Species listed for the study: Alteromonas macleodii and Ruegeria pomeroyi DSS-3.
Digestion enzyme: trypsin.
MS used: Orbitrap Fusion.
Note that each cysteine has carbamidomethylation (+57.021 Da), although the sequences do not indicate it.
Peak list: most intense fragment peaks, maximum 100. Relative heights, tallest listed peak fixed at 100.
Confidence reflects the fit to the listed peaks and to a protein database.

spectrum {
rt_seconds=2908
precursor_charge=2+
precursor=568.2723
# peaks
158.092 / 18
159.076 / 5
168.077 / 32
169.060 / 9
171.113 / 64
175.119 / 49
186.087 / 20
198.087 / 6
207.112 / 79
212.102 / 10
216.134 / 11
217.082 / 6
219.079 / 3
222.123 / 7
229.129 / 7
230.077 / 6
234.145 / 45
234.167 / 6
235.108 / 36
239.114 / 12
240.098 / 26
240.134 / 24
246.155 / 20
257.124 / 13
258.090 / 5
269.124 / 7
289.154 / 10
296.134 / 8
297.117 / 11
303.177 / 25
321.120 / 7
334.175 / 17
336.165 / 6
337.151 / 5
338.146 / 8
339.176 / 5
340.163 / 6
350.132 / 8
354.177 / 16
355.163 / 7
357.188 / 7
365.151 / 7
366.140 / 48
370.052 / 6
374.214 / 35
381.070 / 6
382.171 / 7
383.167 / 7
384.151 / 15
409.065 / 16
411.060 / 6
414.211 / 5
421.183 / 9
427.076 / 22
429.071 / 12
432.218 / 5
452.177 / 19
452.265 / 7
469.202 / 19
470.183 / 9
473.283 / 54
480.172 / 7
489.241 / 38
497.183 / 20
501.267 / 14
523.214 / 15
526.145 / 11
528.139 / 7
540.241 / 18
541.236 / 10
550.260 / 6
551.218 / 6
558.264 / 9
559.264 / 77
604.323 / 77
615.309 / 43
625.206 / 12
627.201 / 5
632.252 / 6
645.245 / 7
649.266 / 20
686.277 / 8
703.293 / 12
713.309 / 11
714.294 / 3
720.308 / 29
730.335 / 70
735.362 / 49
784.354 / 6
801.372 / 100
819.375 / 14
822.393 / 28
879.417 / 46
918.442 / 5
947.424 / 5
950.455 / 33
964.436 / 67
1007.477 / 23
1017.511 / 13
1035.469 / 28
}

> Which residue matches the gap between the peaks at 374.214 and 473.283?
For a gap of 99.069, the match is valine (V), with residue mass 99.068.

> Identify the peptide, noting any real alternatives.
#1 QGAGSMMVQAR	0.99

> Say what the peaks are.
604.323: y5; 559.264: prec-H2O²⁺; 473.283: y4; 735.362: y6; 175.119: y1; 879.417: y8; 374.214: y3; 950.455: y9; 168.077: b2-H2O; 822.393: y7; 240.098: b3-NH3; 1007.477: y10; 246.155: y2; 186.087: b2; 158.092: a2; 384.151: b5-NH3; 257.124: b3; 239.114: b3-H2O; 297.117: b4-NH3; 169.060: b2-NH3; 296.134: b4-H2O; 645.245: b7-H2O; 229.129: a3; 383.167: b5-H2O; 357.188: y3-NH3

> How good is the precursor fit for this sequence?
The calculated m/z equals 568.2710; accordingly, the error equals +2.3 ppm.